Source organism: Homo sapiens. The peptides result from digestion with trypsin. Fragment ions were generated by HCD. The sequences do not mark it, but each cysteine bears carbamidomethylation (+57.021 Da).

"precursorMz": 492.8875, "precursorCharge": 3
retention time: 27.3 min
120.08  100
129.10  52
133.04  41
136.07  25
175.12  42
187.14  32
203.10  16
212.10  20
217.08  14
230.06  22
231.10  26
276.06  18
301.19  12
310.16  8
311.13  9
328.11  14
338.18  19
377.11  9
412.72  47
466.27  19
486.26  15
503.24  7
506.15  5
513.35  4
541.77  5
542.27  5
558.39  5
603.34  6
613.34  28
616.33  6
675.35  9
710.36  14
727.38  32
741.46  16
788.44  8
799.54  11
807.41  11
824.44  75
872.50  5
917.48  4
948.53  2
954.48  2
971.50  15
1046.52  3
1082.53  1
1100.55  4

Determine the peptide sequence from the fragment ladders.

The neutral mass calculated from the precursor m/z 492.8875 and charge 3+ is 1475.641 Da.

Reading the y ions from the C-terminus, with water plus a proton (19.018) as the start:
y1 175.12: +156.10 = R
y2 338.18: +163.06 = Y
y3 466.27: +128.09 = K
y4 613.34: +147.07 = F
y5 727.38: +114.04 = N
y6 824.44: +97.06 = P
y7 971.50: +147.06 = F
y8 1100.55: +129.05 = E
Whole peptide (MH+) minus the last y ion: 376.10 = a gap, not read here

Starting from a proton (1.007), the b series reads from the N-terminus:
b2 276.06: +275.05 = a gap (could be C(+57.02) + D, in either order)
b3 377.11: +101.05 = T
b4 506.15: +129.04 = E

Result: [275.05 Da]TEFPNFKYR, incomplete where a mass is shown.

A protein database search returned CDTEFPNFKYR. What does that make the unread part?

C(+57.02)D accounts for the 275.05 gap (calc. 275.058).
The peptide's calculated mass is 1475.650 Da.

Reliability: almost certain
Ion assignments: imm(F) at 120.08, a1 at 133.04, imm(Y) at 136.07, y1 at 175.12, internal TE-CO at 203.10, internal PN at 212.10, internal DT at 217.08, internal TE at 231.10, b2 at 276.06, y2 at 338.18, b3 at 377.11, y6(2+) at 412.72, y3 at 466.27, y7(2+) at 486.26, b4 at 506.15, y8-H2O(2+) at 541.77, y8-H2O(2+)+i at 542.27, y4 at 613.34, y5-NH3 at 710.36, y5 at 727.38, y6-NH3 at 807.41, y6 at 824.44, y7-NH3 at 954.48, y7 at 971.50, y8-H2O at 1082.53, y8 at 1100.55